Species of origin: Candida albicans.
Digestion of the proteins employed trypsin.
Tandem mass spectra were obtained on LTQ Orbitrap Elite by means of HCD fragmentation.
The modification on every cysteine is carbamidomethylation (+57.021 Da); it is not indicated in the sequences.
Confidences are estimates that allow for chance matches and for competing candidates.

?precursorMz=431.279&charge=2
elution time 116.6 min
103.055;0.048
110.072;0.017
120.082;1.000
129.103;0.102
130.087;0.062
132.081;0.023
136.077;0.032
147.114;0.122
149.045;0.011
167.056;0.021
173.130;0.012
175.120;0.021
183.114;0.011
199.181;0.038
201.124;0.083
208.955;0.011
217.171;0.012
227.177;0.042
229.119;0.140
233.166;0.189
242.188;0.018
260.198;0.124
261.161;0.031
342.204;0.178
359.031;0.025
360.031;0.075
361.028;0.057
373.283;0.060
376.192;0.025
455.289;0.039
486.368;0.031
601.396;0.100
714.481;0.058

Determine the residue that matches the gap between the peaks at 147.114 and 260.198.
The gap comes to 113.084. The residue that fits is leucine or isoleucine (L/I), residue mass 113.084.

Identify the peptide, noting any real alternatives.
FLDILLK, 99%

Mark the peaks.
147.11 y(1); 260.20 y(2); 373.28 y(3); 486.37 y(4); 601.40 y(5); 714.48 y(6); 261.16 b(2); 376.19 b(3); 129.10 y(1)-H2O; 130.09 y(1)-NH3; 242.19 y(2)-H2O; 233.17 a(2); 199.18 int. IL-CO; 201.12 int. LD-CO; 227.18 int. IL; 229.12 int. LD; 342.20 int. LDI; 455.29 int. LDIL; 120.08 immonium F

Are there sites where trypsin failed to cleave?
Zero.

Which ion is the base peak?
That peak, m/z 120.082, is immonium F: the immonium ion of phenylalanine.

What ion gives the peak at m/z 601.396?
Peak m/z 601.396 -> y(5): the last 5 residues (DILLK), charge 1+.